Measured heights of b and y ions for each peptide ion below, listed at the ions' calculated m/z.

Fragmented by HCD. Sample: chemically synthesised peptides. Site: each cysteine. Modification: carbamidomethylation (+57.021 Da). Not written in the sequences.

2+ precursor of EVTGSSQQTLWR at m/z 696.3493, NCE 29
175.119	440	y1
229.118	490	b2
330.166	100	b3
361.198	509	y2
474.282	280	y3
503.259	80	y8 2+
531.770	60	y9 2+
575.330	619	y4
582.294	310	y10 2+
703.389	569	y5
831.447	539	y6
918.479	869	y7
1005.511	529	y8
1062.533	779	y9
1163.580	999	y10

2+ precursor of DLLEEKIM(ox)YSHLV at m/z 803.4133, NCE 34
118.086	10	y1
229.118	999	b2
231.170	120	y2
342.202	500	b3
368.229	230	y3
455.261	70	y4
471.245	140	b4
503.773	10	y8 2+
568.294	30	y9 2+
600.288	80	b5
618.325	100	y5
632.816	30	y10 2+
688.332	100	b11 2+
689.358	70	y11 2+
728.383	30	b6
744.874	30	b12 2+
745.900	40	y12 2+
765.360	80	y6
841.467	120	b7
878.444	80	y7
988.502	50	b8
1006.539	60	y8
1135.582	40	y9
1151.565	20	b9
1238.597	50	b10
1264.624	40	y10
1377.708	10	y11

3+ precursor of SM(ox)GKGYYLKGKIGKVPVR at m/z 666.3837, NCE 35
175.119	270	y1
186.124	480	y3 2+
235.075	170	b2
274.187	10	y2
292.096	70	b3
328.216	20	y6 2+
371.240	320	y3
384.758	40	y7 2+
402.173	10	b7 2+
420.191	30	b4
448.806	50	y8 2+
470.309	210	y4
477.213	30	b5
477.316	140	y9 2+
541.364	150	y10 2+
551.273	20	b10 2+
597.906	100	y11 2+
598.404	170	y5
615.321	70	b11 2+
640.276	30	b6
655.425	999	y6
671.863	30	b12 2+
679.438	130	y12 2+
700.374	20	b13 2+
760.969	90	y13 2+
764.421	20	b14 2+
768.509	639	y7
789.480	380	y14 2+
803.339	70	b7
813.955	10	b15 2+
882.038	280	y16 2+
896.604	120	y8
916.423	50	b8
953.625	579	y9
1044.518	20	b9
1081.720	190	y10
1194.804	70	y11
1357.868	20	y12

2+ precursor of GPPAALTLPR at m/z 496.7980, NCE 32
155.081	270	b2
252.134	60	b3
272.172	40	y2
323.171	50	b4
385.256	30	y3
394.208	50	b5
419.761	50	y8 2+
468.287	70	y9 2+
486.303	100	y4
507.293	20	b6
599.388	130	y5
670.425	170	y6
741.462	160	y7
838.515	999	y8

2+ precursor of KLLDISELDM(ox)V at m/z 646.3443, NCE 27
118.086	80	y1
242.186	60	b2
265.122	420	y2
355.270	170	b3
380.149	250	y3
400.232	20	b7 2+
456.774	20	b8 2+
470.297	200	b4
493.233	110	y4
514.287	130	b9 2+
583.381	509	b5
587.805	80	b10 2+
622.275	20	y5
670.413	130	b6
709.307	140	y6
799.456	430	b7
822.391	30	y7
912.540	420	b8
937.418	20	y8
1027.567	999	b9
1174.602	270	b10

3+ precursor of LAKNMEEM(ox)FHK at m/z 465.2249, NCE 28
147.113	130	y1
185.128	150	b2
284.172	100	y2
289.641	40	y4 2+
313.223	10	b3
344.178	50	b6 2+
354.163	50	y5 2+
408.700	30	b7 2+
418.684	10	y6 2+
427.266	40	b4
431.240	90	y3
482.217	20	b8 2+
484.204	40	y7 2+
541.226	180	y8 2+
558.307	60	b5
578.276	110	y4
605.273	649	y9 2+
624.281	30	b10 2+
640.792	999	y10 2+
687.349	60	b6
707.318	190	y5
816.392	30	b7
836.361	120	y6
967.401	80	y7
1081.444	160	y8

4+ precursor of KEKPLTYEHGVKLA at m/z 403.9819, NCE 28
203.139	182	y2
312.695	182	y6 2+
331.234	182	y3
376.201	182	b9 3+
409.896	363	y11 3+
458.748	272	y8 2+
487.324	363	y5
495.269	91	b8 2+
495.608	272	y13 3+
509.272	999	y9 2+
565.814	91	y10 2+
614.340	363	y11 2+
641.843	91	b11 2+

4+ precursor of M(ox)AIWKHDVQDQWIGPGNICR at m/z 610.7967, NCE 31
175.119	90	y1
219.080	120	b2
332.164	200	b3
333.169	30	b8 3+
335.150	80	y2
358.679	380	y6 2+
387.190	160	y7 2+
443.732	20	y8 2+
448.234	70	y3
456.884	10	b11 3+
518.243	40	b4
518.910	20	b12 3+
562.277	100	y4
563.279	60	b9 2+
619.298	300	y5
620.793	120	b10 2+
684.822	320	b11 2+
716.351	430	y6
741.369	10	y18 3+
773.372	999	y7
777.862	210	b12 2+
834.404	30	b13 2+
862.914	20	b14 2+
886.456	80	y8
997.492	20	b8
1240.578	20	b10

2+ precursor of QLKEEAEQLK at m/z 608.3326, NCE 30
147.113	589	y1
242.150	140	b2
260.197	420	y2
350.187	30	b6 2+
370.245	410	b3
388.255	340	y3
414.709	90	b7 2+
423.714	30	y7 2+
478.738	40	b8 2+
499.287	170	b4
517.298	230	y4
535.280	490	b9 2+
588.335	460	y5
628.330	140	b5
699.367	260	b6
717.378	599	y6
828.410	539	b7
846.420	999	y7
956.468	519	b8
1069.552	490	b9

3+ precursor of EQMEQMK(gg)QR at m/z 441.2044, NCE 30
175.119	370	y1
258.108	280	b2
273.161	120	y3 2+
303.178	999	y2
338.682	200	y4 2+
389.149	260	b3
402.711	60	y5 2+
467.232	70	y6 2+
518.192	40	b4
532.752	110	y7 2+
545.315	869	y3
646.250	40	b5
676.356	579	y4
804.414	330	y5
933.457	120	y6

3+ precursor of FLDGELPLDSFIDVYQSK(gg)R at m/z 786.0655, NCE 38
175.119	240	y1
261.160	290	b2
376.187	210	b3
398.209	20	y5 2+
417.257	120	y2
433.208	30	b4
504.289	460	y3
562.251	200	b5
632.347	509	y4
675.335	170	b6
736.362	10	y11 2+
772.388	40	b7
795.411	989	y5
841.431	80	y13 2+
885.472	20	b8
894.479	579	y6
897.973	10	y14 2+
1000.499	20	b9
1009.506	999	y7
1087.531	40	b10
1122.590	420	y8
1234.599	10	b11
1269.659	160	y9
1356.691	210	y10
1471.718	190	y11
1584.802	70	y12
1681.854	160	y13

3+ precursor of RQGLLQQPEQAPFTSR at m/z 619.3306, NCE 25
262.151	30	y2
284.682	100	b5 2+
304.164	230	y5 2+
339.682	40	y6 2+
348.711	220	b6 2+
363.199	40	y3
412.741	310	b7 2+
455.272	240	b4
461.267	50	b8 2+
510.267	30	y4
516.759	979	y9 2+
525.788	100	b9 2+
568.357	410	b5
580.788	70	y10 2+
589.817	130	b10 2+
607.320	819	y5
625.336	330	b11 2+
644.818	20	y11 2+
678.357	330	y6
696.415	450	b6
806.416	400	y7
824.474	999	b7
935.458	110	y8
1032.511	999	y9
1050.569	70	b9
1160.569	50	y10
1178.628	20	b10
1249.665	60	b11

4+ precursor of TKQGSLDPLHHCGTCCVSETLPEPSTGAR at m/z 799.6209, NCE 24
230.150	30	b2
294.659	30	y6 2+
407.706	220	y8 2+
464.248	20	y9 2+
588.310	190	y6
618.268	20	b16 3+
651.291	30	b17 3+
680.301	50	b18 3+
723.315	60	b19 3+
730.373	50	b7
756.998	180	b20 3+
794.693	60	b21 3+
814.405	999	y8
846.883	10	b15 2+
926.898	30	b16 2+
927.489	40	y9
976.432	110	b17 2+
1019.948	30	b18 2+
1028.537	40	y10
1084.469	50	b19 2+
1134.993	90	b20 2+
1191.535	140	b21 2+
1244.612	20	y12